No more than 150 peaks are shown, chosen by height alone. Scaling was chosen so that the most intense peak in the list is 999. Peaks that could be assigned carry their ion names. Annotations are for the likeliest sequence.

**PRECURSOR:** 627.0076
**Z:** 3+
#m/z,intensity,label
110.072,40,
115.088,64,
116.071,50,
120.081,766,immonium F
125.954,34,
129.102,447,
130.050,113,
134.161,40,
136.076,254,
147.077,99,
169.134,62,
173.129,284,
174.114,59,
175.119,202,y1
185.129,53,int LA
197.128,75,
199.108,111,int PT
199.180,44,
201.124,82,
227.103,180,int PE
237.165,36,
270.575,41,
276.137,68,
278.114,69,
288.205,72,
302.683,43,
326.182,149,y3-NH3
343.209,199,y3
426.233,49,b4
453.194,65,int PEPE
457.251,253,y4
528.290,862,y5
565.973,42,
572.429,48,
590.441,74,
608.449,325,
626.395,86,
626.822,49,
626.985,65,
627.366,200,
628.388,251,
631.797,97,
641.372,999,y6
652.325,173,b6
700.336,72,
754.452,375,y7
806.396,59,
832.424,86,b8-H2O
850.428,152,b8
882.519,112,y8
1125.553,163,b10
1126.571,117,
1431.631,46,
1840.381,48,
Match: KAPEPEPTFQILANPAR
Match confidence: very strong
Mods: none
Chemical formula: C85H135N23O25
Explained intensity: 58%
Protein's organism: Brachypodium distachyon

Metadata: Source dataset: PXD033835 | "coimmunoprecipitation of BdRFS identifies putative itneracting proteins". Taxonomy: Brachypodium distachyon. Sample details: material: leaf; health: healthy; extract: co-immunoprecipitation eluate, in-gel trypsin digest. Enzymatic digestion was performed using trypsin. The instrument in this experiment was Q Exactive HF. Peaks come from MaxQuant's processed lists, in which most multiply charged fragments are given as 1+.